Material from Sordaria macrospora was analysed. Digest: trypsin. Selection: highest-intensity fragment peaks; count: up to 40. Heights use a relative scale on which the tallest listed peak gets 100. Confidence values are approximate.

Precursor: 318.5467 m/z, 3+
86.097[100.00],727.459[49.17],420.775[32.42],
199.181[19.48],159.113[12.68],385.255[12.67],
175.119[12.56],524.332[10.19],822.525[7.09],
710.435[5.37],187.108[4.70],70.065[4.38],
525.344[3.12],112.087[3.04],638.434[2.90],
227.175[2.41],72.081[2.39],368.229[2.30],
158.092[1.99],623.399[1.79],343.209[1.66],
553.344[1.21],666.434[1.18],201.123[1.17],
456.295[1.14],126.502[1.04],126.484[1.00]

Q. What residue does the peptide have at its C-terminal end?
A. R (arginine).

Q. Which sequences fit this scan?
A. LLSVRPLR
Match confidence: 0.99

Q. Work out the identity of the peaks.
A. 70.065 is imm P; 72.081 is imm V; 86.097 is imm L/I; 112.087 is imm R-NH3; 158.092 is y1-NH3; 159.113 is SV-CO internal; 175.119 is y1; 187.108 is SV internal; 199.181 is a2; 201.123 is LS internal; 227.175 is b2; 343.209 is SVR internal; 368.229 is y3-NH3; 385.255 is y3; 420.775 is y7++; 456.295 is LSVR internal; 524.332 is y4-NH3; 623.399 is y5-NH3; 638.434 is a6; 666.434 is b6; 710.435 is y6-NH3; 727.459 is y6; 822.525 is y7-H2O